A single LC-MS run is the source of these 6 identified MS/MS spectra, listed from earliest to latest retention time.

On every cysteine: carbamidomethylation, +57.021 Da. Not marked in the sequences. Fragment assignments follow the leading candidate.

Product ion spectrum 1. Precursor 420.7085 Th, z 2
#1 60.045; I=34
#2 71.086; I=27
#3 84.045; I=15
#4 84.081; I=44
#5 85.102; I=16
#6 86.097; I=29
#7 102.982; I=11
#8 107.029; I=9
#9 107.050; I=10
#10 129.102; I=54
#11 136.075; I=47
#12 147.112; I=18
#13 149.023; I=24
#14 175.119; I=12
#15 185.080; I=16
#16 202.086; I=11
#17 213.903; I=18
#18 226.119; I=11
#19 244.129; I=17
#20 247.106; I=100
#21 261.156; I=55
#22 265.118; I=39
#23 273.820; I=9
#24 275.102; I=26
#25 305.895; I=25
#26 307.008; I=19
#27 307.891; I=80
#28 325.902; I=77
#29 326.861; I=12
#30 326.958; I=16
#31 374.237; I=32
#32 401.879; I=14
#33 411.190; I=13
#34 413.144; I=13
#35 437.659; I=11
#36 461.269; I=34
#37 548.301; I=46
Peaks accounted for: [(147.112, "y1 +K"), (261.156, "y2 +N"), (374.237, "y3 +L"), (461.269, "y4 +S"), (548.301, "y5 +S"), (129.102, "y1-H2O"), (244.129, "y2-NH3"), (275.102, "b2-H2O"), (265.118, "a2"), (60.045, "Imm-S"), (84.045, "Imm-E-H2O"), (84.081, "Imm-K-NH3"), (86.097, "Imm-L/I"), (136.075, "Imm-Y")]
Peptide call: EYSSLNK (0.99)
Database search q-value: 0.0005
From protein: Spore membrane component (BATR1942_09340, A0ABM5LYI6)

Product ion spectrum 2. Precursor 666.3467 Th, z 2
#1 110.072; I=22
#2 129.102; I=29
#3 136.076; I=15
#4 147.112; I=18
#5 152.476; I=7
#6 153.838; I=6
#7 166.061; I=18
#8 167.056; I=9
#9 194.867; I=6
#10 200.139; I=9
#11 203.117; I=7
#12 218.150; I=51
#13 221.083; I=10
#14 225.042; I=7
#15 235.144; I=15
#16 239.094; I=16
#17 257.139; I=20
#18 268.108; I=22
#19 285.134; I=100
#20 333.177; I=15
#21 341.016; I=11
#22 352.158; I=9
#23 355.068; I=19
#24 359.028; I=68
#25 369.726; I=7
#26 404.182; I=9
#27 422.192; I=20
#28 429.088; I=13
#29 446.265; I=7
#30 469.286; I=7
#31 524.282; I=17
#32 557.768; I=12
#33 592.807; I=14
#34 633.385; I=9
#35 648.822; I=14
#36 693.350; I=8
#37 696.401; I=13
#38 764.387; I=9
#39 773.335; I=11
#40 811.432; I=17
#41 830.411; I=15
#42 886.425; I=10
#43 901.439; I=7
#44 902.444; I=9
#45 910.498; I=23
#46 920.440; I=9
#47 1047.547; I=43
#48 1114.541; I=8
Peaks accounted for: [(147.112, "y1 +K"), (218.150, "y2 +A"), (333.177, "y3 +D"), (446.265, "y4 +L"), (696.401, "y6 +HL"), (811.432, "y7 +D"), (910.498, "y8 +V"), (1047.547, "y9 +H"), (524.282, "y9++"), (592.807, "y10++ +H"), (285.134, "b2 +FH"), (422.192, "b3 +H"), (886.425, "b7"), (1114.541, "b9 +LD"), (557.768, "b9++"), (129.102, "y1-H2O"), (200.139, "y2-H2O"), (404.182, "b3-H2O"), (257.139, "a2"), (352.158, "int. HVD"), (110.072, "Imm-H")]
Peptide call: FHHVDHLLDAK (0.99)
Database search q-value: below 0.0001
From protein: Spore photoproduct lyase (BATR1942_04730, A0ABM5LVC8)

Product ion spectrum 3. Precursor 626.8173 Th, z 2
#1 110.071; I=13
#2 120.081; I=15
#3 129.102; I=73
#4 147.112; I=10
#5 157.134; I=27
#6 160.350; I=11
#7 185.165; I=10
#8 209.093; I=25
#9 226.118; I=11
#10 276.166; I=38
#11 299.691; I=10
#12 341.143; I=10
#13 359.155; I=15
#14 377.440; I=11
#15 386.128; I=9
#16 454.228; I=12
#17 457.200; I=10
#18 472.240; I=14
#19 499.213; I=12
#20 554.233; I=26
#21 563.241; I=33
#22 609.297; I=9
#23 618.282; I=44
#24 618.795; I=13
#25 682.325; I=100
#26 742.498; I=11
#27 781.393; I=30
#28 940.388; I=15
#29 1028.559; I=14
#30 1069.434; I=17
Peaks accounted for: [(276.166, "y2 +TR"), (682.325, "y6"), (781.393, "y7 +V"), (359.155, "b4"), (472.240, "b5 +I"), (341.143, "b4-H2O"), (454.228, "b5-H2O"), (129.102, "a2"), (110.071, "Imm-H")]
Peptide call: GVDSIVPHGDTR (0.90)
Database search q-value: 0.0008
From protein: Na+/H+ antiporter (BATR1942_03465, A0ABN3ZA87)

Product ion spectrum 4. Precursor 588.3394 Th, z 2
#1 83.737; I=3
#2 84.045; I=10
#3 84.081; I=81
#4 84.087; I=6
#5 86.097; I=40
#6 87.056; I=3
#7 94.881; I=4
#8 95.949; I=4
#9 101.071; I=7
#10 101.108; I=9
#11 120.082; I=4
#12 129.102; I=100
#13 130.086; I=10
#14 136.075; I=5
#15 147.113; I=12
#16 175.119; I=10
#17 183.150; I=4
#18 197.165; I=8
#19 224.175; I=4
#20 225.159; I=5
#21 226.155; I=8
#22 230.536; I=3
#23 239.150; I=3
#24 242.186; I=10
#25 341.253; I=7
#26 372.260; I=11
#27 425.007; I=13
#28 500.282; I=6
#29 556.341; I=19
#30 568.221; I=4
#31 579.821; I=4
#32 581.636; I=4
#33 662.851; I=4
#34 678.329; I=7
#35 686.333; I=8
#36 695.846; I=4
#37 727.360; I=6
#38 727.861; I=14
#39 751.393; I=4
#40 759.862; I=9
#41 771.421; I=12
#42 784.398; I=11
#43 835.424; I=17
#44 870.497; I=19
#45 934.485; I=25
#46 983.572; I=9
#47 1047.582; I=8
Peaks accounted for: [(147.113, "y1 +K"), (835.424, "y7"), (934.485, "y8 +V"), (1047.582, "y9 +L"), (242.186, "b2 +KL"), (341.253, "b3 +V"), (129.102, "y1-H2O"), (130.086, "y1-NH3"), (771.421, "y7-CH4SO"), (870.497, "y8-CH4SO"), (983.572, "y9-CH4SO"), (224.175, "b2-H2O"), (225.159, "b2-NH3"), (101.108, "a1"), (556.341, "parent-CH4SO++"), (579.821, "parent-NH3++"), (84.045, "Imm-E-H2O"), (84.081, "Imm-K-NH3"), (86.097, "Imm-L/I")]
Peptide call: KLVGLEM(+15.99)IEK (0.90)
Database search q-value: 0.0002
From protein: Aminomethyltransferase (gcvT, A0ABN3ZFM5)

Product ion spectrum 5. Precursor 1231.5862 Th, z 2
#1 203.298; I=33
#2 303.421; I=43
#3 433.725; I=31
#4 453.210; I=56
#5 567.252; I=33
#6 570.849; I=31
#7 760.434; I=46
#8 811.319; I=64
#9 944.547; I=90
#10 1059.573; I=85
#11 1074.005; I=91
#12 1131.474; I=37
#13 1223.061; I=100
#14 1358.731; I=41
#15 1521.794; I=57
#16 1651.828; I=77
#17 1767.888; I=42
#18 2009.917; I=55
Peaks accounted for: [(760.434, "y6"), (944.547, "y8 +LA"), (1059.573, "y9 +D"), (1651.828, "y14"), (1074.005, "y18++"), (453.210, "b4"), (567.252, "b5 +N"), (811.319, "b7 +ED"), (1223.061, "parent-NH3++")]
Peptide call: SEVHNEDMYNAIDLATNKLER (0.90)
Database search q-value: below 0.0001
From protein: Ribosome hibernation promoting factor (hpf, A0ABM5M1D2)

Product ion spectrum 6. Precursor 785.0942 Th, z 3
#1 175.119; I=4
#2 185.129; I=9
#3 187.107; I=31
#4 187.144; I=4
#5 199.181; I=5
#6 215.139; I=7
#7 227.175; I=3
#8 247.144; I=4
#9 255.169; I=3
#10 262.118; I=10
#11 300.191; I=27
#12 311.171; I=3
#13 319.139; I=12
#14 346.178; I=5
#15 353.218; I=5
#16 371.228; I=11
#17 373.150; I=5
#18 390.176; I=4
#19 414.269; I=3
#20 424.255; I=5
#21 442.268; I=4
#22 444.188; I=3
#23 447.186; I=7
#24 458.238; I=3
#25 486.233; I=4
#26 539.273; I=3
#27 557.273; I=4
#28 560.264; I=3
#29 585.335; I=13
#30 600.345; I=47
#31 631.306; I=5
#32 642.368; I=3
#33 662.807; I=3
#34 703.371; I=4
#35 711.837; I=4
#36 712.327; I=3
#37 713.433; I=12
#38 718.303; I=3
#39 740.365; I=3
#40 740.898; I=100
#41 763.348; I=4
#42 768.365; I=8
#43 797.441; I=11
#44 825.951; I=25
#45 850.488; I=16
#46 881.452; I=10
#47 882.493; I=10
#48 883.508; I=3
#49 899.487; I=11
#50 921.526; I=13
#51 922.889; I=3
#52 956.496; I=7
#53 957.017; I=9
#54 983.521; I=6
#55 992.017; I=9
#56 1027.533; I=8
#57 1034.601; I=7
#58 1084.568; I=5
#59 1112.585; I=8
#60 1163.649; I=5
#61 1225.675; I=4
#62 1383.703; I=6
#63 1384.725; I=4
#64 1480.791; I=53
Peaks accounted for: [(175.119, "y1 +R"), (600.345, "y5"), (713.433, "y6 +I"), (850.488, "y7 +H"), (921.526, "y8 +A"), (1034.601, "y9 +L"), (1163.649, "y10 +E"), (1480.791, "y13 +PGY"), (740.898, "y13++"), (797.441, "y14++ +I"), (825.951, "y15++ +G"), (899.487, "y16++ +F"), (956.496, "y17++ +N"), (992.017, "y18++ +A"), (1027.533, "y19++ +A"), (187.107, "b2 +SV"), (300.191, "b3 +L"), (371.228, "b4 +A"), (442.268, "b5 +A"), (703.371, "b7 +NF"), (983.521, "y18-NH3++"), (353.218, "b4-H2O"), (424.255, "b5-H2O"), (539.273, "b6-NH3"), (414.269, "a5"), (185.129, "int. LA"), (262.118, "int. NF"), (319.139, "int. NFG"), (390.176, "int. ANFG"), (447.186, "int. PGYE"), (631.306, "int. PGYELA")]
Peptide call: SVLAANFGIPGYELAHIPAKER (0.99)
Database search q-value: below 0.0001
From protein: OxdC1 (BATR1942_09125, A0ABM5LXZ9)

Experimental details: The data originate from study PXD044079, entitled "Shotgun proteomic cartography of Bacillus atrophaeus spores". The sample was prepared from Bacillus atrophaeus ATCC 9372. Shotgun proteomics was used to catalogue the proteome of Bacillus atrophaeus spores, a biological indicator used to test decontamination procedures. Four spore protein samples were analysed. The sample: strain: ATCC 9372; material: spores; extract: SDS-PAGE single band, trypsin digest. Peptides were generated by digestion with trypsin. These spectra were measured on Q Exactive HF.